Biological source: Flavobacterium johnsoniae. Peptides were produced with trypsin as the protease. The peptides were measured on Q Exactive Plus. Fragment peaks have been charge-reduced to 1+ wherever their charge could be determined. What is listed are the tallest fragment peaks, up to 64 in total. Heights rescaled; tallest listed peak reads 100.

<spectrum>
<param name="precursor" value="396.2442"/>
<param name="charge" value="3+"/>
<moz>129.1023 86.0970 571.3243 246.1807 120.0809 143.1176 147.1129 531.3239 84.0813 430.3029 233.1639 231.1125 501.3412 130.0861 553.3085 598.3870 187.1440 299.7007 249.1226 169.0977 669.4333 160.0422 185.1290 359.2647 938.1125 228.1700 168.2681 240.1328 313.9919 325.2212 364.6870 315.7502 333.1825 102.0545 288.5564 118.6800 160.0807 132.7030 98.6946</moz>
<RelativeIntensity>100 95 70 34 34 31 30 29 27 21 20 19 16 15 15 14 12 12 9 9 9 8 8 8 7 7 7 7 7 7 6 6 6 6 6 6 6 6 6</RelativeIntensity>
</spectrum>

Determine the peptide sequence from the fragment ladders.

With a charge of 3+, the precursor at m/z 396.2442 amounts to 1185.711 Da as a neutral molecule.

y series read C-terminus first; origin at water plus a proton (19.018):
y1 147.1129: +128.0951 = K
y2 246.1807: +99.0678 = V
y3 359.2647: +113.0840 = L/I
y4 430.3029: +71.0382 = A
y5 501.3412: +71.0383 = A
y6 598.3870: +97.0458 = P
y7 669.4333: +71.0463 = A
MH+ - last y ion: 517.28 = residues not identified by this step

Result: [gap 517.28]APAALVK, incomplete where a mass is shown. Leu and Ile weigh the same, so both are written L.

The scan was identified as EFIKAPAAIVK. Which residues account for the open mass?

- EFIK: calculated 517.290, observed 517.28
The peptide's calculated mass is 1185.712 Da.

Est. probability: 0.99
Annotated peaks:
mz,ion
84.0813,imm K-NH3
86.0970,imm L/I
102.0545,a1
120.0809,imm F
129.1023,y1-H2O
130.0861,y1-NH3
147.1129,y1
169.0977,AP internal
185.1290,AI internal
228.1700,y2-H2O
240.1328,APA internal
246.1807,y2
249.1226,a2
299.7007,y6 2+
359.2647,y3
430.3029,y4
501.3412,y5
571.3243,b5-H2O
598.3870,y6
669.4333,y7